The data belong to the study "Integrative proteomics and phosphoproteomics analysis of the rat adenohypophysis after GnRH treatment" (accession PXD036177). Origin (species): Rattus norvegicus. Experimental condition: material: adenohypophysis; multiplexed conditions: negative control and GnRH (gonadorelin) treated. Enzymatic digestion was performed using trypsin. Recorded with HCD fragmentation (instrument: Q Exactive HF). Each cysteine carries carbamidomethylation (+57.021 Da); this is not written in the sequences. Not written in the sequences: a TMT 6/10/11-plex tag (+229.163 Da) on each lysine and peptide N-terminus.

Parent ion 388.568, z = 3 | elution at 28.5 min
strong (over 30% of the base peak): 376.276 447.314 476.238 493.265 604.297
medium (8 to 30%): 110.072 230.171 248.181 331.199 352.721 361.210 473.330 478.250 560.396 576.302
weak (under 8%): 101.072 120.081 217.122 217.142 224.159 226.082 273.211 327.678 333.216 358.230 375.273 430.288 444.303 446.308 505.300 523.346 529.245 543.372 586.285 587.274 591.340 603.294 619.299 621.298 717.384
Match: MDGALAK
How sure: firm
Next best: none close
PTMs: only the fixed ones
Monoisotopic mass: 1162.6786 Da
Bond coverage: 5 of 6
Observed mass: 1162.682 Da
Order not fixed by the main ion series: G3-A4
Peak labels: 376.276 y1 +K; 447.314 y2 +A; 224.159 y2++; 560.396 y3 +L; 361.210 b1 +M; 476.238 b2 +D; 604.297 b4 +GA; 717.384 b5 +L; 430.288 y2-NH3; 543.372 y3-NH3; 586.285 b4-H2O; 333.216 a1; 576.302 a4; 230.171 intact tag